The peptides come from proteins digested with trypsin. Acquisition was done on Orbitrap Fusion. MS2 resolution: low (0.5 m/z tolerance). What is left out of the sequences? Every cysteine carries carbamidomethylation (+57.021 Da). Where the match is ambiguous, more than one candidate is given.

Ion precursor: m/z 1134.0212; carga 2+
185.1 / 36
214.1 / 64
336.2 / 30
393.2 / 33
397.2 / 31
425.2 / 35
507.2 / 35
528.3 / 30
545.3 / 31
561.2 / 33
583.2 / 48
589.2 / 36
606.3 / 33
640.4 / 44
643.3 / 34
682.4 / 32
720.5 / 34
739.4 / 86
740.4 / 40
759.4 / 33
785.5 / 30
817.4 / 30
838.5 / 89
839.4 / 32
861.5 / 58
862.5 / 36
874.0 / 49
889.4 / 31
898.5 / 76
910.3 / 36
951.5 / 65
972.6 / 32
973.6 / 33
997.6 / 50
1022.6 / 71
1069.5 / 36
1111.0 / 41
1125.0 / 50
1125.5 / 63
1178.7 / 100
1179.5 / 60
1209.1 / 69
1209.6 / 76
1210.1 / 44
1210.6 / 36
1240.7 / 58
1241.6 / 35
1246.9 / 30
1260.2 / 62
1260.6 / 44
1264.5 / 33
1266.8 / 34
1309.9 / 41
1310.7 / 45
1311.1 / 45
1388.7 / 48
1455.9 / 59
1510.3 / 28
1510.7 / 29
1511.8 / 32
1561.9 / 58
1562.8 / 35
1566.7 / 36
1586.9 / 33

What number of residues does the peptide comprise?
Peptide length = 20 residues.

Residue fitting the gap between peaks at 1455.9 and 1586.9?
The gap equals 131.0 and corresponds to methionine (M), which has a residue mass of 131.0.

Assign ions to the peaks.
545.3 is y4+; 682.4 is y5+; 739.4 is y6+; 838.5 is y7+; 951.5 is y8+; 1022.6 is y9+; 1178.7 is y11+; 1455.9 is y14+; 1586.9 is y15+; 874.0 is y16++; 1069.5 is y19++; 528.3 is y4-NH3+; 1510.7 is b14-H2O+; 1125.0 is prec-H2O++; 740.4 is y6+ isotope; 839.4 is y7+ isotope; 1179.5 is y11+ isotope; 1511.8 is b14-H2O+ isotope

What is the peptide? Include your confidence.
EYIDCMGGYGVALVGHQNQR 0.99

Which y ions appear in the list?
y4, y5, y6, y7, y8, y9, y11, y14, y15, y16 and y19.

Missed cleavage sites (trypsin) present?
No missed cleavages.

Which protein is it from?
Putative [LysW]-aminoadipate semialdehyde/glutamate semialdehyde transaminase (lysJ, A9A1K8), residues 33 to 52.